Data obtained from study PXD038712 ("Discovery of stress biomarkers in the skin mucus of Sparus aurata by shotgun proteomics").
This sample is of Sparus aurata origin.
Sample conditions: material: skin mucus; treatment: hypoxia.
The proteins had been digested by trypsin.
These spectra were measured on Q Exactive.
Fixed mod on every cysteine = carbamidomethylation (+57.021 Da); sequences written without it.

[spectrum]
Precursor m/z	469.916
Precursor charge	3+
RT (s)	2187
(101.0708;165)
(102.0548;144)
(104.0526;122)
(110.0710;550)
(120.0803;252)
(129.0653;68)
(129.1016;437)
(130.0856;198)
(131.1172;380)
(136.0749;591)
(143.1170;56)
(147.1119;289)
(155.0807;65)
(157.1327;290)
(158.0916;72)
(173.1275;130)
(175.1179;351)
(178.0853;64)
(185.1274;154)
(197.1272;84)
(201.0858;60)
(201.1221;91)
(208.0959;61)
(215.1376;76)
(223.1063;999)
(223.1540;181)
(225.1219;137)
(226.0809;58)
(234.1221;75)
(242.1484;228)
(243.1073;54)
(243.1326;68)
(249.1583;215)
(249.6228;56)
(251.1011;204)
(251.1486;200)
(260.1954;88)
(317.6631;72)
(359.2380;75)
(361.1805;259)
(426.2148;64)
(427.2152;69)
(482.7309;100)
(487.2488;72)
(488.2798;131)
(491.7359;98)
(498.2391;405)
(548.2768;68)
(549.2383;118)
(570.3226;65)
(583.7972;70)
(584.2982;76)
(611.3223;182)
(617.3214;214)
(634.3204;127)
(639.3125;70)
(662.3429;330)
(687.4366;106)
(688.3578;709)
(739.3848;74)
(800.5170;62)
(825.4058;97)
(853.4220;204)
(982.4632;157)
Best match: LQALENQIHGER
Confidence: high, 99%
Formula: C59H98N20O20; Matched intensity: 31%; Bonds covered: 9 of 11; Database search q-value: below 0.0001; Taxon: Sparus aurata
Ion assignments:
101.0708,immonium Q
102.0548,immonium E
110.0710,immonium H
158.0916,y1-NH3
175.1179,y1
225.1219,b2-NH3
242.1484,b2
249.6228,y4 2+
361.1805,y3
427.2152,y7 2+
482.7309,y8-H2O 2+
491.7359,y8 2+
498.2391,y4
548.2768,y9 2+
583.7972,y10 2+
584.2982,y10 2+ iso1
611.3223,y5
639.3125,y11-NH3 2+
739.3848,y6
853.4220,y7
982.4632,y8
Likely co-fragmented peptide: SYAEELAR, charge 2, m/z 469.73; its peaks: b2 251.1011, y3 359.2380, y4 488.2798, y5 617.3214, y6 688.3578